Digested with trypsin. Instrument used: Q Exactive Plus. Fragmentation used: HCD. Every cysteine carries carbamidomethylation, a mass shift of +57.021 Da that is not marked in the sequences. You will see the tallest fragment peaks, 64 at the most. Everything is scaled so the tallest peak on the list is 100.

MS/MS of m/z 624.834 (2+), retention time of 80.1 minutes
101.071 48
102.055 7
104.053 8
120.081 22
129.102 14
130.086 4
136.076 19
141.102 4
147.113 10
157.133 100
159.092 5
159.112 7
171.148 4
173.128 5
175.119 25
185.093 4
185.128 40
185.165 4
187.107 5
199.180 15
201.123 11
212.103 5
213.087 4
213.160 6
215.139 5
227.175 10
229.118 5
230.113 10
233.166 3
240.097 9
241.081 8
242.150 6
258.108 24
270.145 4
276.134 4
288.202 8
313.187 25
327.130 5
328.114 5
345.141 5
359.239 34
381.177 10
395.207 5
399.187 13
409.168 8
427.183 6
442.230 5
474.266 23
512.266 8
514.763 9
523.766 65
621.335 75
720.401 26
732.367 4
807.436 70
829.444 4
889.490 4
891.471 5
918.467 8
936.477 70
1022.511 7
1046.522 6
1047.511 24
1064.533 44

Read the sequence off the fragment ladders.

For the precursor at m/z 624.834 in charge state 2+, the neutral mass is 1247.653 Da.

y ions in order from the C-terminus, measured from water plus a proton (19.018):
y1 175.119: +156.101 = R
y2 288.202: +113.083 = L/I
y3 359.239: +71.037 = A
y4 474.266: +115.027 = D
y5 621.335: +147.069 = F
y6 720.401: +99.066 = V
y7 807.436: +87.035 = S
y8 936.477: +129.041 = E
y9 1064.533: +128.056 = Q
Difference between MH+ and the last y ion: 184.13 = tentatively A + L/I, order unknown

The b ladder begins at 1.007 (a proton) and is read from the N-terminus:
b2 185.128: +184.121 = tentatively A + L/I, order unknown
b3 313.187: +128.059 = Q
b4 442.230: +129.043 = E

Combined: (184.121 Da)QESVFDALR. These steps give only the mass of each gap. I and L are not distinguished.

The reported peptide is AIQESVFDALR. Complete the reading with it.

184.121 = AI (calculated 184.121)
Whole peptide: calculated 1247.651 Da, measured 1247.653.

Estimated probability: 99%
Peak assignments:
y1	175.119
y2	288.202
y3	359.239
y4	474.266
y5	621.335
y6	720.401
y7	807.436
y8	936.477
y9	1064.533
b2	185.128
b3	313.187
b4	442.230
y8-H2O	918.467
y9-H2O	1046.522
y9-NH3	1047.511
y9-H2O++	523.766
a2	157.133
int(SV-CO)	159.112
int(SV)	187.107
int(QE-CO)	230.113
int(QE-H2O)	240.097
int(IQ)	242.150
int(QE)	258.108
int(QES-H2O)	327.130
int(QES)	345.141
Q immonium	101.071
E immonium	102.055
F immonium	120.081